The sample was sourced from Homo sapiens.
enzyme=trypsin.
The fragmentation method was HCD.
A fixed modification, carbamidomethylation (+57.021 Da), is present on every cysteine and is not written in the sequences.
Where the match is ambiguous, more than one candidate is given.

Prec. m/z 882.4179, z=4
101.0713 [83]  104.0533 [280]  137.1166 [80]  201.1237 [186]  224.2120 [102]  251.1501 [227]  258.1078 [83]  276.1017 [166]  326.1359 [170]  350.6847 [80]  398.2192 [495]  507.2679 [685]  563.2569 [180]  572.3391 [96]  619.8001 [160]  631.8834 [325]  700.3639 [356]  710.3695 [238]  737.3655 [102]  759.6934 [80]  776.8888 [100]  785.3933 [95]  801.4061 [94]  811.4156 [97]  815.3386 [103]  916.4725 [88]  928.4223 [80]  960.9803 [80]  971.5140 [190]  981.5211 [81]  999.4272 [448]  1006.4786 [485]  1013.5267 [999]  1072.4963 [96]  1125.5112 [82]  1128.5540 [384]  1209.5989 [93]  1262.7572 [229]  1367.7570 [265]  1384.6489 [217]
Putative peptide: EVDPSTGELQSLQMPESEGPSSLDPSQEGPTGLK
Match confidence: 90%
Modifications: none
Formula: C147H236N38O60S
Precursor mass error: +3.4 ppm
Explained intensity: 50%
Backbone bonds with an ion: 9 of 33
Observed mass: 3525.642 Da
Stretches of unproven order: E1-E8, Q10-Q13, P15-E18, G19-L23, S26-E28, G29-K34
Ions assigned:
101.0713 [83] [Q immonium]  104.0533 [280] [M immonium]  137.1166 [80] [?]  201.1237 [186] [a2]  224.2120 [102] [?]  251.1501 [227] [?]  258.1078 [83] [int(QE)]  276.1017 [166] [?]  326.1359 [170] [b3-H2O]  350.6847 [80] [?]  398.2192 [495] [?]  507.2679 [685] [y10++]  563.2569 [180] [?]  572.3391 [96] [y6]  619.8001 [160] [?]  631.8834 [325] [?]  700.3639 [356] [?]  710.3695 [238] [?]  737.3655 [102] [?]  759.6934 [80] [?]  776.8888 [100] [y16-NH3++]  785.3933 [95] [y16++]  801.4061 [94] [?]  811.4156 [97] [?]  815.3386 [103] [b8]  916.4725 [88] [y9]  928.4223 [80] [b9]  960.9803 [80] [?]  971.5140 [190] [?]  981.5211 [81] [?]  999.4272 [448] [?]  1006.4786 [485] [y20++]  1013.5267 [999] [y10]  1072.4963 [96] [?]  1125.5112 [82] [b11-H2O]  1128.5540 [384] [y11]  1209.5989 [93] [?]  1262.7572 [229] [?]  1367.7570 [265] [?]  1384.6489 [217] [b13]